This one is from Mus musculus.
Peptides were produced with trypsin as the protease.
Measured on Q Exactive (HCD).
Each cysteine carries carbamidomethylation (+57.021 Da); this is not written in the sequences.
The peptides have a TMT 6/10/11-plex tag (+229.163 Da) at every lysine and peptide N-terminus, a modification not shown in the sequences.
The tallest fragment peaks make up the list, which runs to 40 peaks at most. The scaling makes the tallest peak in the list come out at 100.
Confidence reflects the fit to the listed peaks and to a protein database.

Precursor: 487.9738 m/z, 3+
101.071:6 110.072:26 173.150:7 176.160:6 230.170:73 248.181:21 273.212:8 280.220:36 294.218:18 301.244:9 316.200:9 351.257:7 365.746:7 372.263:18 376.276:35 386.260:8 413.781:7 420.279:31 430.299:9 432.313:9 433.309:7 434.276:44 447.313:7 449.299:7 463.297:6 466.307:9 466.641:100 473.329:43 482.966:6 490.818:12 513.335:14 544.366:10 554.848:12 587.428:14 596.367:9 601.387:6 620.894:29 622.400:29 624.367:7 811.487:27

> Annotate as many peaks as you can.
376.276	y1 +K
473.329	y2 +P
544.366	y3 +A
587.428	b1 +K
294.218	b1(2+)
386.260	b3(2+) +PS
811.487	y6-CH4SO
466.641	prec-CH4SO(3+)
230.170	tag ion

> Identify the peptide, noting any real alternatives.
KPSM[+15.9949]APK
Chance of being right: 99%

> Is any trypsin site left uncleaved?
No.